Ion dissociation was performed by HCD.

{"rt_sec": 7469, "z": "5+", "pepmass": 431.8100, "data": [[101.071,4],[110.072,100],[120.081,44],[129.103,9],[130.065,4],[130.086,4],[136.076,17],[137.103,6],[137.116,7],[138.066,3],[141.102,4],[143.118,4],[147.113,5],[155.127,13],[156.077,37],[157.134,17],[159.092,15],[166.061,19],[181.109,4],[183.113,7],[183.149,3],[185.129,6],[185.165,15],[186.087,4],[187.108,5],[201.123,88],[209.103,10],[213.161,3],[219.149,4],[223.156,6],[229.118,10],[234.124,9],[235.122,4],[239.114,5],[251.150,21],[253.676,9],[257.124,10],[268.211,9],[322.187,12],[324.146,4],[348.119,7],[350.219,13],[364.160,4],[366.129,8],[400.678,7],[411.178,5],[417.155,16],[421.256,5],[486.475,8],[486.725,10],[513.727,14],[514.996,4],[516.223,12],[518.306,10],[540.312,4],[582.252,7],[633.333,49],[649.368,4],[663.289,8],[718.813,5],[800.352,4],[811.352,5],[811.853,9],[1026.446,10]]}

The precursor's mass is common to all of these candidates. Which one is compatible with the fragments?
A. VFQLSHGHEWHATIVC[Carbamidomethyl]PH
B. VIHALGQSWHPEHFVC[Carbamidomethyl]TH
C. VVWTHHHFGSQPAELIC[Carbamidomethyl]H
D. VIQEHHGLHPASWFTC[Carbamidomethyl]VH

B, peptide VIHALGQSWHPEHFVC[Carbamidomethyl]TH. In terms of matched b and y ions, the counts are 1 for A, 15 for B, 1 for C and 4 for D.

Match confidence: near certain
Fragment assignments:
- 156.077: y1
- 257.124: y2
- 417.155: y3
- 516.223: y4
- 663.289: y5
- 800.352: y6
- 400.678: y6++
- 1026.446: y8
- 513.727: y8++
- 582.252: y9++
- 718.813: y11++
- 811.352: y13++
- 213.161: b2
- 350.219: b3
- 421.256: b4
- 138.066: y1-H2O
- 239.114: y2-H2O
- 185.165: a2
- 157.134: internal-AL-CO
- 181.109: internal-HA-CO
- 185.129: internal-AL
- 186.087: internal-GQ
- 209.103: internal-HA
- 223.156: internal-IH-CO
- 251.150: internal-IH
- 322.187: internal-IHA
- 324.146: internal-WH
- 364.160: internal-HPE
- 411.178: internal-SWH
- 101.071: imm Q
- 110.072: imm H
- 120.081: imm F
- 159.092: imm W
- 811.853: y13++ isotope